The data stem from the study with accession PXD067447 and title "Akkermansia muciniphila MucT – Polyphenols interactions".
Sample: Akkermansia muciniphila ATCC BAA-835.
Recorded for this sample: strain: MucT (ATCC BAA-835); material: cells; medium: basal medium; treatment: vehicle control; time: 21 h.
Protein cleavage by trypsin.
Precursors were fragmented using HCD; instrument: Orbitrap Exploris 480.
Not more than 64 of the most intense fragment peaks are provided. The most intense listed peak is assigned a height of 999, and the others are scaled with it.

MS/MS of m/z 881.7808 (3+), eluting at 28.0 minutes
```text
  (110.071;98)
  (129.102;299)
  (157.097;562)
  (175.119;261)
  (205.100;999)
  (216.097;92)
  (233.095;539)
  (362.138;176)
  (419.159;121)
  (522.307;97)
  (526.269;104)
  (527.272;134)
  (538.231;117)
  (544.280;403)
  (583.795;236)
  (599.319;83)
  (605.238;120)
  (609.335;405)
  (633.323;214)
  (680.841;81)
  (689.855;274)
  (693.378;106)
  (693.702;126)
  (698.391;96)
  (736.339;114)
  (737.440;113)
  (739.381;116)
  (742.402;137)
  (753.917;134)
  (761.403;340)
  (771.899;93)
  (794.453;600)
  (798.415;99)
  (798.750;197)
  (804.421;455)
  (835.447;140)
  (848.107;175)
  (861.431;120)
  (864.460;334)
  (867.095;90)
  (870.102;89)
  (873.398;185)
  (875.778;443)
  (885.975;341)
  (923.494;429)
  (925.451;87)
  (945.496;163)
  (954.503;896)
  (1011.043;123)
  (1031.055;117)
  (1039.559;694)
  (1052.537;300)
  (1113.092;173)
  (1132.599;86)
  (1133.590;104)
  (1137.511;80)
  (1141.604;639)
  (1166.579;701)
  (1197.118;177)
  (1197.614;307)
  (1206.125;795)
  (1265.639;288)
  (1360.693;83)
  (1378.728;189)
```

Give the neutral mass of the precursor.
Multiplying (m/z − 1.00728) by 3 gives a neutral mass of 2642.321 Da.

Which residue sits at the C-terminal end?
Arginine, written R.

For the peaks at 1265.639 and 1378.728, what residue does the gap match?
For a gap of 113.089, the match is leucine or isoleucine (L/I), with residue mass 113.084.

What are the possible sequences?
TMEGFGIHTYKLVNEEGKSTFVR (prob. 0.99)

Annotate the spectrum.
imm(H) 110.071, y1 175.119, a2 205.100, b2 233.095, b3 362.138, b4 419.159, y4 522.307, y10²⁺ 583.795, b6-H2O 605.238, y5 609.335, y11²⁺ 633.323, b12-H2O²⁺ 680.841, b12²⁺ 689.855, b7 736.339, y6 737.440, b13²⁺ 739.381, y13²⁺ 753.917, y20³⁺ 761.403, y7 794.453, y21³⁺ 804.421, y14²⁺ 835.447, b8 873.398, p-H2O³⁺ 875.778, y15²⁺ 885.975, y8 923.494, b16²⁺ 925.451, y16-H2O²⁺ 945.496, y16²⁺ 954.503, y17²⁺ 1011.043, y18-NH3²⁺ 1031.055, y18²⁺ 1039.559, y9 1052.537, y19²⁺ 1113.092, y20-H2O²⁺ 1132.599, b10 1137.511, y20²⁺ 1141.604, y10 1166.579, y21-H2O²⁺ 1197.118, y21-NH3²⁺ 1197.614, y21²⁺ 1206.125, y11 1265.639, y12 1378.728